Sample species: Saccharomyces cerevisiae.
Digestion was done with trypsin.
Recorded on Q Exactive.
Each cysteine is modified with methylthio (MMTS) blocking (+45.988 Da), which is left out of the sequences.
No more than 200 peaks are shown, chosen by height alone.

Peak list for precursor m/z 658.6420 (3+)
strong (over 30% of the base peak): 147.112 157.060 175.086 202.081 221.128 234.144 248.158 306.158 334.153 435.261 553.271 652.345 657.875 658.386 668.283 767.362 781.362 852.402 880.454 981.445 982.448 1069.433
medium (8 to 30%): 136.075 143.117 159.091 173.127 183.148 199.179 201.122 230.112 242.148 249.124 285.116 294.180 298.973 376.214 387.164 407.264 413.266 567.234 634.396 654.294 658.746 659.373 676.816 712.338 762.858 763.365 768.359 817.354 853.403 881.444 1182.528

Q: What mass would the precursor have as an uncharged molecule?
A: That works out to 1972.904 Da: (m/z − 1.00728) × 3.

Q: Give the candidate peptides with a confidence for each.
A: SNTFTAGLLDHYCTGLSK (very strong, 99%)

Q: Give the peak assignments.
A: 147.112: y1 | 234.144: y2 | 654.294: y6 | 817.354: y7 | 1069.433: y9 | 1182.528: y10 | 676.816: y12++ | 712.338: y13++ | 762.858: y14++ | 202.081: b2 | 285.116: b3-H2O | 230.112: TAG internal | 242.148: AGL internal | 136.075: immonium Y | 763.365: y14++ isotope

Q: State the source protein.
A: PH domain-containing protein YHR131C (YHR131C, P38835), residues 380 to 397.